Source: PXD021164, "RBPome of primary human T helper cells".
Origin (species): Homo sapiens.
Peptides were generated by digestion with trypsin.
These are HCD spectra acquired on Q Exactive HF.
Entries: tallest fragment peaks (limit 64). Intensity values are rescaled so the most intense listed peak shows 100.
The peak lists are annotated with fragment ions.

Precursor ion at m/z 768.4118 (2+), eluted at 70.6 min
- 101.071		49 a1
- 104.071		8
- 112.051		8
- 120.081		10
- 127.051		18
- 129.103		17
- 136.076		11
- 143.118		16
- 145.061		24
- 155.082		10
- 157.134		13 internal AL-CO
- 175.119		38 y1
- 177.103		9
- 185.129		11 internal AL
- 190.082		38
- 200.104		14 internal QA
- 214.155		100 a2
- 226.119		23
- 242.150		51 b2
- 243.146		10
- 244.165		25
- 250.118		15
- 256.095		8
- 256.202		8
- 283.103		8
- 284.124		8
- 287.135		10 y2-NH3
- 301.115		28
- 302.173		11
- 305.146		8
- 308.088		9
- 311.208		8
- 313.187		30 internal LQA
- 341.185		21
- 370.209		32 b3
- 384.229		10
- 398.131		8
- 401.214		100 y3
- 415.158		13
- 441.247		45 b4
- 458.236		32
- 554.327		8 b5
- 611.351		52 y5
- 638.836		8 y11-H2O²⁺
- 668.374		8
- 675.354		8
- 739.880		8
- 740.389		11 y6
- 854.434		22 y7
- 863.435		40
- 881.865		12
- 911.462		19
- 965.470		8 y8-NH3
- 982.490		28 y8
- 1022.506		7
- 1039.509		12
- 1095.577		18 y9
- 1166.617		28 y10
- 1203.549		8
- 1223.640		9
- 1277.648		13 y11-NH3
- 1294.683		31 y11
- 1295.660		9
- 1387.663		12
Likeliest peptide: [+57.0215]-ALQALQNEPIPER
Assignment confidence: medium, 70%
Alternatives: none of these (very low, 30%)